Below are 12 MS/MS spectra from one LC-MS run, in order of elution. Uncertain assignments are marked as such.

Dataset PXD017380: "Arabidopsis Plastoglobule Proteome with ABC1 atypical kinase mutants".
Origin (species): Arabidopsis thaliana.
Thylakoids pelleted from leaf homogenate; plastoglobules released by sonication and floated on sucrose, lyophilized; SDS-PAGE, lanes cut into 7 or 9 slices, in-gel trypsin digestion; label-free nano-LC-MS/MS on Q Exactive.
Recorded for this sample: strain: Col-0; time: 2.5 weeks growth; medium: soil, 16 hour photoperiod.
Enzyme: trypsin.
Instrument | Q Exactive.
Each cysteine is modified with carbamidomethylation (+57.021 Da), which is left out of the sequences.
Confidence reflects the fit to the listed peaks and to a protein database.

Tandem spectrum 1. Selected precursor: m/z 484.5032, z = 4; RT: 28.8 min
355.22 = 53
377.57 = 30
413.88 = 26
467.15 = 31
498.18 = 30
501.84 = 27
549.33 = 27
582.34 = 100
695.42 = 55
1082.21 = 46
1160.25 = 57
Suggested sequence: M[Oxidation]QAMTKPTYTAIVQHAK - less likely, 30%; else MQAM[Oxidation]TKPTYTAIVQHAK - less likely, 25%
Identified fragments (best match):
mz,ion
355.22,y3 +HAK
582.34,y5 +VQ
695.42,y6 +I

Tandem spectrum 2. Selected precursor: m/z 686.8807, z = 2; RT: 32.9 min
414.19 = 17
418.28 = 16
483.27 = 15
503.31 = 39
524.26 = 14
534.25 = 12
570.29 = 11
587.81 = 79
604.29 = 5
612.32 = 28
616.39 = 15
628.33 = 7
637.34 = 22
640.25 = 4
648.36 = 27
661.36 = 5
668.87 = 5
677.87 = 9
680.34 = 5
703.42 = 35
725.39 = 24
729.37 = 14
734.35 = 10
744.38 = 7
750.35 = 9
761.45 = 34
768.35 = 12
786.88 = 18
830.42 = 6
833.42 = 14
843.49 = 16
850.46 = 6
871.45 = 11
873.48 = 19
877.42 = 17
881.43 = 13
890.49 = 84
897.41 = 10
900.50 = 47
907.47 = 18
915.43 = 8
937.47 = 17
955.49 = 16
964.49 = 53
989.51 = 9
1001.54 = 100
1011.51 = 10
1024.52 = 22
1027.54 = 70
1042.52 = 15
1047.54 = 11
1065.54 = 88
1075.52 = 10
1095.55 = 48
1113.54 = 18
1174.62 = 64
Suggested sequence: VVFHEITESAIK - almost certain, 99%
Identified fragments:
mz,ion
648.36,y6
761.45,y7 +I
890.49,y8 +E
1027.54,y9 +H
1174.62,y10 +F
587.81,y10²⁺
637.34,y11²⁺ +V
483.27,b4
612.32,b5 +E
725.39,b6 +I
955.49,b8 +TE
1042.52,b9 +S
1113.54,b10 +A
628.33,y11-H2O²⁺
937.47,b8-H2O
1024.52,b9-H2O
1095.55,b10-H2O
677.87,precursor-H2O²⁺

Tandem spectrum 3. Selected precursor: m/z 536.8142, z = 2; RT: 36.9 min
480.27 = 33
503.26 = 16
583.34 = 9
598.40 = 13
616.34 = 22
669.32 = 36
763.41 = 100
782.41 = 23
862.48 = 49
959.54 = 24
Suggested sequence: IPVFLDGGVR - almost certain, 99%
Identified fragments:
mz,ion
503.26,y5
616.34,y6 +L
763.41,y7 +F
862.48,y8 +V
959.54,y9 +P
480.27,y9²⁺

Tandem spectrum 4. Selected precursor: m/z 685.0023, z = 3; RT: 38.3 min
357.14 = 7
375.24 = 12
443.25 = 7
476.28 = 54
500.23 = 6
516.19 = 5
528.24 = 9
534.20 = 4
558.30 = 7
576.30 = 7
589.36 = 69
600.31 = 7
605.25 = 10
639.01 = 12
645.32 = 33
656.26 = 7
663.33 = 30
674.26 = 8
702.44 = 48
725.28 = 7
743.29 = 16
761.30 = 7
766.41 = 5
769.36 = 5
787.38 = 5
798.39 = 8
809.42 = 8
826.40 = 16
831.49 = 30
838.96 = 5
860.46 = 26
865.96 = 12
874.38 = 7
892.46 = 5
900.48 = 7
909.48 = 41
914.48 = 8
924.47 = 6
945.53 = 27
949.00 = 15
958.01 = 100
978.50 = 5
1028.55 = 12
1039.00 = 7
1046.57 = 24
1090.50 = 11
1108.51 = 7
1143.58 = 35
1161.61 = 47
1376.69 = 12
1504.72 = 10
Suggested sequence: ASSEETSSIDTNELITDLK - highly likely, 90%
Identified fragments:
mz,ion
476.28,y4
589.36,y5 +I
702.44,y6 +L
831.49,y7 +E
945.53,y8 +N
1046.57,y9 +T
1161.61,y10 +D
605.25,b6
766.41,y14-H2O²⁺
357.14,b4-H2O
674.26,b7-H2O
761.30,b8-H2O
874.38,b9-H2O

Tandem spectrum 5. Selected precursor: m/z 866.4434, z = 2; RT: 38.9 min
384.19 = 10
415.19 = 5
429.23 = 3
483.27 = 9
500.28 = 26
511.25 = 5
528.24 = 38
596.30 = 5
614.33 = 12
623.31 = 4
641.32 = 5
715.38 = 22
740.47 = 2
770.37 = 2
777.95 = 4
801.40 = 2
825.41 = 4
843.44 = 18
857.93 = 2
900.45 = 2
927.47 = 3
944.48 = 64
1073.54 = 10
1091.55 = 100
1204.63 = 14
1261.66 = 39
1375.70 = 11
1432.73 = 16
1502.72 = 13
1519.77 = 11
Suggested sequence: NDGAIVAFNPETEKAR - about even, 60%
Identified fragments:
mz,ion
944.48,y8
1091.55,y9 +F
1261.66,y11 +VA
641.32,b7
715.38,y6-H2O
927.47,y8-NH3
1073.54,y9-H2O
623.31,b7-H2O
770.37,b8-H2O
857.93,precursor-NH3²⁺

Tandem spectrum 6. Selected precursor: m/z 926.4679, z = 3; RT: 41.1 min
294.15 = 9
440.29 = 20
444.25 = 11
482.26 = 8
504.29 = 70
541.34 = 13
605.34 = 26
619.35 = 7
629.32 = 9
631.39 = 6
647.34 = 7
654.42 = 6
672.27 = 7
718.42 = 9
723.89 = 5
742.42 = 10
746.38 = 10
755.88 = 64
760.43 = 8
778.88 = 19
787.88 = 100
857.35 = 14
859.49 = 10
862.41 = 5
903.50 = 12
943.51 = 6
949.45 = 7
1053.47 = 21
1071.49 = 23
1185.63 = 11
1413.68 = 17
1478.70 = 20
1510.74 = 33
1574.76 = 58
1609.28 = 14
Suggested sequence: LFVSLAEVEQSPPDSM[Oxidation]QNALTPLM[Oxidation]K - highly likely, 90%
Identified fragments:
mz,ion
294.15,y2 +M[Oxidation]K
504.29,y4 +PL
605.34,y5 +T
718.42,y6 +L
903.50,y8 +NA
1574.76,y14
787.88,y14²⁺
760.43,b7
859.49,b8 +V
440.29,y4-CH4SO
541.34,y5-CH4SO
654.42,y6-CH4SO
778.88,y14-H2O²⁺
742.42,b7-H2O
1185.63,b11-H2O
672.27,internal PPDSM[Oxidation]Q

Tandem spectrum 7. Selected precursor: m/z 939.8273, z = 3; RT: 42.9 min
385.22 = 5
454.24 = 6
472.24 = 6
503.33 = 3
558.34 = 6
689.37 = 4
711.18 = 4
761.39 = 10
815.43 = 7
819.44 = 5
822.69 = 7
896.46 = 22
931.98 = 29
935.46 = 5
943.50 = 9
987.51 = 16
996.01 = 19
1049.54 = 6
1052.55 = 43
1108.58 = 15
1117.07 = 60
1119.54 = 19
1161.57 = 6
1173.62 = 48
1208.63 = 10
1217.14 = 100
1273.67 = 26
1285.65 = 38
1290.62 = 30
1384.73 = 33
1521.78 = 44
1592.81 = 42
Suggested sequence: AEALSLELQAAQAHVDNLQQELAQAR - almost certain, 99%
Identified fragments:
mz,ion
558.34,y5
815.43,y7 +QE
943.50,y8 +Q
1285.65,y11 +DNL
1384.73,y12 +V
1521.78,y13 +H
761.39,y13²⁺
1592.81,y14 +A
896.46,y16²⁺ +AQ
931.98,y17²⁺ +A
996.01,y18²⁺ +Q
1052.55,y19²⁺ +L
1117.07,y20²⁺ +E
1173.62,y21²⁺ +L
1217.14,y22²⁺ +S
1273.67,y23²⁺ +L
385.22,b4
472.24,b5 +S
987.51,y18-NH3²⁺
1108.58,y20-NH3²⁺
454.24,b5-H2O
1208.63,b12-NH3

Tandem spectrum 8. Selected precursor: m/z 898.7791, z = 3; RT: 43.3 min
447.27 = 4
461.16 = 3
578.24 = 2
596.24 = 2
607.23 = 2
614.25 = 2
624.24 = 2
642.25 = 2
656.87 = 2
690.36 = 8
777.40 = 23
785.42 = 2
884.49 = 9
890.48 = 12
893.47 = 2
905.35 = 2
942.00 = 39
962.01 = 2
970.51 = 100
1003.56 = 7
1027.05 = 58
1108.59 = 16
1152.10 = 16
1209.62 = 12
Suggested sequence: EFDSYLGPGSSLEILSDVPLEDRR - highly likely, 90%
Identified fragments:
mz,ion
785.42,y6
884.49,y7 +V
656.87,y11²⁺
893.47,y16²⁺
942.00,y17²⁺ +P
970.51,y18²⁺ +G
1027.05,y19²⁺ +L
1108.59,y20²⁺ +Y
1152.10,y21²⁺ +S
1209.62,y22²⁺ +D
642.25,b5
962.01,y18-NH3²⁺
461.16,b4-H2O
624.24,b5-H2O
614.25,a5

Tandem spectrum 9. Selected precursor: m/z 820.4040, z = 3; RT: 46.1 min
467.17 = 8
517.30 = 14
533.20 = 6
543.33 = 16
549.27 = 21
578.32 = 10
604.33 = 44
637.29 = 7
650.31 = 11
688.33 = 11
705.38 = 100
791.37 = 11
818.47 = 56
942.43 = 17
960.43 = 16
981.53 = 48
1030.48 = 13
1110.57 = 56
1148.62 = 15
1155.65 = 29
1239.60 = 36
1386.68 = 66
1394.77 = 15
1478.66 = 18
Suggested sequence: SIGDESVSQGLFEEYITSLQEK - highly likely, 90%
Identified fragments:
mz,ion
517.30,y4
604.33,y5 +S
705.38,y6 +T
818.47,y7 +I
981.53,y8 +Y
1110.57,y9 +E
1239.60,y10 +E
1386.68,y11 +F
688.33,b7
960.43,b10 +SQG
1478.66,b14
942.43,b10-H2O

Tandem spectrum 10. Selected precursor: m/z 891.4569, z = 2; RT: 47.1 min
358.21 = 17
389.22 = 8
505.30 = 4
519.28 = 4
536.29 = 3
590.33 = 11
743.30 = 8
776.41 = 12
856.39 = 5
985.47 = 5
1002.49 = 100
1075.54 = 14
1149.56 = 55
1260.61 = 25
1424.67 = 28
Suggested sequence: MLLFQFPEWSQDLK - highly likely, 90%
Identified fragments:
mz,ion
590.33,y5
776.41,y6 +W
1002.49,y8 +PE
1149.56,y9 +F
1424.67,y11 +FQ
358.21,b3 +MLL
985.47,y8-NH3
1260.61,y10-NH3
536.29,internal LFQF
743.30,internal PEWSQD

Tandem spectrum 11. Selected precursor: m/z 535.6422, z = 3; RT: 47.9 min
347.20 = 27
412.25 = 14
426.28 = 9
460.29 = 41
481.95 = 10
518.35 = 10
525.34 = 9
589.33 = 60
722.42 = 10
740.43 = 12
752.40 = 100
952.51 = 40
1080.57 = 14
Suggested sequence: VVNVLQSLYEIATR - almost certain, 99%
Identified fragments:
mz,ion
347.20,y3 +ATR
460.29,y4 +I
589.33,y5 +E
752.40,y6 +Y
952.51,y8 +SL
1080.57,y9 +Q
412.25,b4
525.34,b5 +L
740.43,b7 +QS
722.42,b7-H2O

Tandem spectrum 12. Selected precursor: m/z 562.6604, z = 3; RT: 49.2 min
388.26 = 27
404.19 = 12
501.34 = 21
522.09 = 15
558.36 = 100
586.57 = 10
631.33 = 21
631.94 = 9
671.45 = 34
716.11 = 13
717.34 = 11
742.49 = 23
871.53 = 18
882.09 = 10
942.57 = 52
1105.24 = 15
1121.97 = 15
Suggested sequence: GGIGFQAIAEALGLAAVK - highly likely, 90%
Identified fragments:
mz,ion
388.26,y4
501.34,y5 +L
558.36,y6 +G
671.45,y7 +L
742.49,y8 +A
871.53,y9 +E
942.57,y10 +A
631.33,b7